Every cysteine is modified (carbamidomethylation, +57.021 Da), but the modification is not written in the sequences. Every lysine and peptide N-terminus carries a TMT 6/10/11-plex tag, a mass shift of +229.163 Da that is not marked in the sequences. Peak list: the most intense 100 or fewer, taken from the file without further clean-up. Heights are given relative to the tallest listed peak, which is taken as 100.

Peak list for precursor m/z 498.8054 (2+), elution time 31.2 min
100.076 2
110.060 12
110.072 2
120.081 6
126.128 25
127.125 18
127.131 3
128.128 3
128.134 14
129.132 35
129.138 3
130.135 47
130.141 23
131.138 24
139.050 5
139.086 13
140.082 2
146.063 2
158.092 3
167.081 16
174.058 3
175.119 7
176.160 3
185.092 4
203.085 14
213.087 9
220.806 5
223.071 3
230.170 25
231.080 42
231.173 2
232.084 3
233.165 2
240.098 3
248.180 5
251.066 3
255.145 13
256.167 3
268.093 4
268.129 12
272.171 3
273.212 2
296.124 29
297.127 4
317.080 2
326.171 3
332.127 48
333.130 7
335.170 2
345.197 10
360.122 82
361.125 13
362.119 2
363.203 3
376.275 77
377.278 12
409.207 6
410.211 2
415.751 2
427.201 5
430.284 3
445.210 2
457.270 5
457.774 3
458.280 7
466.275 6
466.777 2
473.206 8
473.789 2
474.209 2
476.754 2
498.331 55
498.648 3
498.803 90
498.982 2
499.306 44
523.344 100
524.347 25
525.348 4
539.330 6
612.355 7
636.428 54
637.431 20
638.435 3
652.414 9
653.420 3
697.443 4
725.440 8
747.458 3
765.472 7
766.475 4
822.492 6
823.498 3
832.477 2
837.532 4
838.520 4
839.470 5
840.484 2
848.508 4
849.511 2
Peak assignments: 175.119 is y1 +R, 272.171 is y2 +P, 539.330 is y5 +PGL, 652.414 is y6 +I, 345.197 is b1 +D, 458.280 is b2 +I, 612.355 is b4 +PG, 725.440 is b5 +L, 822.492 is b6 +P, 158.092 is y1-NH3, 255.145 is y2-NH3, 430.284 is a2, 697.443 is a5, 498.803 is precursor(2+), 230.170 is cleaved tag, 126.128 is reporter ion, 127.125 is reporter ion, 127.131 is reporter ion, 128.128 is reporter ion, 128.134 is reporter ion, 129.132 is reporter ion, 129.138 is reporter ion, 130.135 is reporter ion, 130.141 is reporter ion, 131.138 is reporter ion, 231.173 is cleaved tag 13C, 499.306 is precursor(2+) 13C, 653.420 is y6 13C, 823.498 is b6 13C
Suggested sequence: DIPGLPR (prob. 0.90)
Elemental formula: C42[13C]4H78N11[15N]O12; Calculated monoisotopic mass: 995.5967 Da; Precursor error: -0.4 ppm; Backbone bonds with an ion: 5 of 6; Measured neutral mass: 995.596 Da; Order not shown by the fragments: P3-G4

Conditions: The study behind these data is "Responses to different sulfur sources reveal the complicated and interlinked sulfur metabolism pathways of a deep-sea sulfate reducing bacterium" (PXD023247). The sample was sourced from Oceanidesulfovibrio marinus. The sample: run type: fraction series; strain: CS1; material: cells. The protease here was trypsin. Acquisition details: instrument Q Exactive Plus, fragmentation HCD.